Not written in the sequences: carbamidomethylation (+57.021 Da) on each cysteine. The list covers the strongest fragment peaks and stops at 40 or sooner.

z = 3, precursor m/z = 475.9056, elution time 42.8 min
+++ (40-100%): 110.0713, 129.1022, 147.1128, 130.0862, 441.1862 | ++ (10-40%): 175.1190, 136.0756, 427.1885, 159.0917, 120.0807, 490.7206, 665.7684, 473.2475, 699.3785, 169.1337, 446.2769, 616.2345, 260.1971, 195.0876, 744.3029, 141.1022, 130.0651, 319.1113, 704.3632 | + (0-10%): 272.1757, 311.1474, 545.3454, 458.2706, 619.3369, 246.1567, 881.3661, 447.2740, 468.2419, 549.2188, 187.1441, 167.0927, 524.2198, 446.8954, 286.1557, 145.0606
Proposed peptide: SGGHGQYGHVWIK (near certain)
Molecular formula: C65H92N20O17 | Monoisotopic mass: 1424.6949 Da | Error: +0.0 ppm | Intensity explained: 65% | Species: Dehalobacter restrictus | Precursor neutral mass: 1424.695 Da | Peptide ends: one end was not made by the enzyme
Labelled peaks:
H immonium	110.07
y1-H2O	129.10
y1	147.11
y1-NH3	130.09
b9++	441.19
Y immonium	136.08
W immonium	159.09
b10++	490.72
y3	446.28
y2	260.20
GH internal	195.09
b8	744.30
y4	545.35
b9	881.37
GH-CO internal	167.09
b6	524.22
y12+++	446.90
VW internal	286.16
b2	145.06

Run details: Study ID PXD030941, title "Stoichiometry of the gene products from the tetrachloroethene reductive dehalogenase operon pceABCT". The sample derives from Dehalobacter restrictus. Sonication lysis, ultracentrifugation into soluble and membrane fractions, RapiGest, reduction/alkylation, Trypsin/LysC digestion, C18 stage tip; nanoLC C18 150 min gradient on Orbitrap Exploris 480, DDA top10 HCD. The protein sample was treated with trypsin for digestion. Spectra from Orbitrap Exploris 480, fragmentation method HCD.